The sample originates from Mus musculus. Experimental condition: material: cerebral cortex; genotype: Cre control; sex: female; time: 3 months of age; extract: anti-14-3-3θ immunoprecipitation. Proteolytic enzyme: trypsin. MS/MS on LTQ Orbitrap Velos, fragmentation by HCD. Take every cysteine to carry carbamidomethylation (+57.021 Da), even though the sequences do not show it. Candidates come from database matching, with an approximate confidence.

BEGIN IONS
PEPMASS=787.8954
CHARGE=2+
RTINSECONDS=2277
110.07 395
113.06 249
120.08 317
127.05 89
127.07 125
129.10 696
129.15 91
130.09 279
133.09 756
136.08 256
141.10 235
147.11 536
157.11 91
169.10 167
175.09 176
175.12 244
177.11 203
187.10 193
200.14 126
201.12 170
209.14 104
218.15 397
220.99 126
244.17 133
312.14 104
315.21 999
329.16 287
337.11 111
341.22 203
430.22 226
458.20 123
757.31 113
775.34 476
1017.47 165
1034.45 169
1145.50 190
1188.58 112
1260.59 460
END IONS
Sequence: RGDEVW[Dioxidation]IEKDPAK
ID confidence: high
Theoretical neutral mass: 1573.7736 Da
Error: +1.7 ppm
Bond coverage: 8 of 12
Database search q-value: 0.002
Source protein: Complement C1q subcomponent subunit A (C1qa, P98086)
Protein positions: 211-223
Species: Mus musculus
Measured neutral mass: 1573.776 Da
Order taken from the database: R1-D3, V5-W6, I7-E8
Fragment matches:
ion	m/z
y1-H2O	129.10
y1-NH3	130.09
internal PA-CO	141.10
y1	147.11
internal PA	169.10
y2-H2O	200.14
y2-NH3	201.12
y2	218.15
y3	315.21
b3	329.16
y4	430.22
b4	458.20
b6	775.34
b8	1017.47
b10	1260.59